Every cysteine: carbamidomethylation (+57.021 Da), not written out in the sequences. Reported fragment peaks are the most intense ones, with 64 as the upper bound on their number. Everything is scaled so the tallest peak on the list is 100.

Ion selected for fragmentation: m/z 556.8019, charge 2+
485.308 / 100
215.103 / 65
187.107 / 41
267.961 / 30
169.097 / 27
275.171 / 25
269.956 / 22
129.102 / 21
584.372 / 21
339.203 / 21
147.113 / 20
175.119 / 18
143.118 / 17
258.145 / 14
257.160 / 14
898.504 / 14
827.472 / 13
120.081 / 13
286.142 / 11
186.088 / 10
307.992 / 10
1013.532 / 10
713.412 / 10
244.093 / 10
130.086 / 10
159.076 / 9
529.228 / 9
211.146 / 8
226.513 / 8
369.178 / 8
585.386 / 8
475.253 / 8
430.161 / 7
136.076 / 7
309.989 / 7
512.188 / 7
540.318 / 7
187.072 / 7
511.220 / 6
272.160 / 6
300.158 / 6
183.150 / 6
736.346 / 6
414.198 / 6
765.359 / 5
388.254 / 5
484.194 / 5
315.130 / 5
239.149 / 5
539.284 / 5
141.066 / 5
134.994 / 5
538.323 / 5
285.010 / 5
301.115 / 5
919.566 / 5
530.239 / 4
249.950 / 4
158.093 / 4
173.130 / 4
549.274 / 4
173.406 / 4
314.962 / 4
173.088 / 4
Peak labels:
- y1, 147.113
- y2, 275.171
- y3, 388.254
- y4, 485.308
- y5, 584.372
- y6, 713.412
- y7, 827.472
- y8, 898.504
- y9, 1013.532
- b2, 215.103
- b3, 286.142
- b5, 529.228
- y1-H2O, 129.102
- y1-NH3, 130.086
- y2-H2O, 257.160
- b5-H2O, 511.220
- a2, 187.107
- a3, 258.145
- internal-AN-CO, 158.093
- internal-DA-CO, 159.076
- internal-PI-CO, 183.150
- internal-AN, 186.088
- internal-DA, 187.072
- internal-PI, 211.146
- internal-NE, 244.093
- internal-DAN, 301.115
- internal-ANE, 315.130
- internal-PIQ, 339.203
- internal-ANEV, 414.198
First choice: VDANEVPIQK
Posterior probability: 99%
PTMs: none
Elemental formula: C48H81N13O17
Calculated mass: 1111.5873 Da
Mass error: +1.7 ppm
Bond coverage: 9 of 9
Precursor neutral mass: 1111.589 Da
Termini: one end was not made by the enzyme
Residues whose order the peaks leave open: none

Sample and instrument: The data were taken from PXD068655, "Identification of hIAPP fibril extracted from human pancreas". Species of origin: Homo sapiens. Digestion of the proteins employed trypsin. Spectra were recorded on Q Exactive using HCD fragmentation.